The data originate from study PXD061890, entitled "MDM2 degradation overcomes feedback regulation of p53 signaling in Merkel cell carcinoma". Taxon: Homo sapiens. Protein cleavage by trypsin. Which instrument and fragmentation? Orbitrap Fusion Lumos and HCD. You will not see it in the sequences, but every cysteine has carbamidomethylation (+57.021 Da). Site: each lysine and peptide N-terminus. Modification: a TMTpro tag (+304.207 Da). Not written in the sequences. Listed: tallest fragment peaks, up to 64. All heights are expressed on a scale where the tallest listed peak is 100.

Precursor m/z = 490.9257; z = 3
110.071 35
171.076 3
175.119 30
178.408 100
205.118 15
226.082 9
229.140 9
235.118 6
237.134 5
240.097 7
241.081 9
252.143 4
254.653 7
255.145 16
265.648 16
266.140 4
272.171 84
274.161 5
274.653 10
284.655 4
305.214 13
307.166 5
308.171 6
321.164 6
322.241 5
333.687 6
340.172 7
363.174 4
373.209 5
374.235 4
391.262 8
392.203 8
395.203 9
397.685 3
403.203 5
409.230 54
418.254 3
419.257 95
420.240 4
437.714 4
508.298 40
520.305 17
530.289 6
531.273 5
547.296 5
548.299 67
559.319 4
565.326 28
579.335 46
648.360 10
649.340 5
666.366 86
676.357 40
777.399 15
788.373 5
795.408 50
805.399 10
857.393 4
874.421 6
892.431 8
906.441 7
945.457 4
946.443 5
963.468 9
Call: NEQESAVHPR
Reliability: near certain
Molecular formula: C55[13C]7H100N18[15N]2O21
Explained intensity: 75%
Bond coverage: 9 of 9
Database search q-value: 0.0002
Source protein: Drebrin-like protein (DBNL, Q9UJU6)
Residues: 249-258
Measured neutral mass: 1469.755 Da
Explained peaks: 175.119 [y1]; 272.171 [y2]; 409.230 [y3]; 205.118 [y3++]; 508.298 [y4]; 254.653 [y4++]; 579.335 [y5]; 666.366 [y6]; 333.687 [y6++]; 795.408 [y7]; 419.257 [b1]; 548.299 [b2]; 676.357 [b3]; 805.399 [b4]; 892.431 [b5]; 963.468 [b6]; 255.145 [y2-NH3]; 392.203 [y3-NH3]; 649.340 [y6-NH3]; 777.399 [y7-H2O]; 906.441 [y8-NH3]; 530.289 [b2-H2O]; 531.273 [b2-NH3]; 788.373 [b4-NH3]; 874.421 [b5-H2O]; 945.457 [b6-H2O]; 946.443 [b6-NH3]; 391.262 [a1]; 520.305 [a2]; 648.360 [a3]; 235.118 [internal HP]; 237.134 [internal VH]; 308.171 [internal AVH]; 395.203 [internal SAVH]; 110.071 [imm(H)]; 305.214 [tag ion]